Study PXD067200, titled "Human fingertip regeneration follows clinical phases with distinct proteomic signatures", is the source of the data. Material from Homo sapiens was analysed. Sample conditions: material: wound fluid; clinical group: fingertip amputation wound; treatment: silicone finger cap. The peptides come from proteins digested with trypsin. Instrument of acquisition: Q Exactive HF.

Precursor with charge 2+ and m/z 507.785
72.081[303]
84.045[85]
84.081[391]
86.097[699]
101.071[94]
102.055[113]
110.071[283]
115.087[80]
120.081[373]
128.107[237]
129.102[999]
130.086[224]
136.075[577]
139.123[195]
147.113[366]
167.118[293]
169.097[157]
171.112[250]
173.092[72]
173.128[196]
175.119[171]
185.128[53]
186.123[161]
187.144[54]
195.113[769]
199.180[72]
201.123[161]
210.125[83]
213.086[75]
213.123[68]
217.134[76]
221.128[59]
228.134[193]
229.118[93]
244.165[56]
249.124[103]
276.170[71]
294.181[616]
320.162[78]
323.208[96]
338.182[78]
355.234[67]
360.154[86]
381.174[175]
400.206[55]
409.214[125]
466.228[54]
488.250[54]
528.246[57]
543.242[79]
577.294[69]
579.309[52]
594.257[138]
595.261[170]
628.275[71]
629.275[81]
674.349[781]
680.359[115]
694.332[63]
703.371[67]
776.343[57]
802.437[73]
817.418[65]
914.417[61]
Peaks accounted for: {"y1 +K": 147.113, "y2 +F": 294.181, "y5 +APD": 577.294, "y6 +P": 674.349, "y7 +K": 802.437, "b2 +(+42.01)-IG": 213.123, "y1-H2O": 129.102, "y1-NH3": 130.086, "y2-H2O": 276.170, "y4-H2O": 488.250, "b2-H2O": 195.113, "b3-H2O": 323.208, "b7-H2O": 703.371, "a1": 128.107, "a2": 185.128, "int PDF": 360.154, "int PAPD": 381.174, "int PAPDF": 528.246, "imm. K-NH3": 84.081, "imm. L/I": 86.097, "imm. F": 120.081}
Potential peptides:
- (+42.01)-IGKPAPDFK (confidence 70%)
- IGK(+42.01)PAPDFK (confidence 15%)
- another sequence or form (confidence 15%)
Measured neutral mass: 1013.555 Da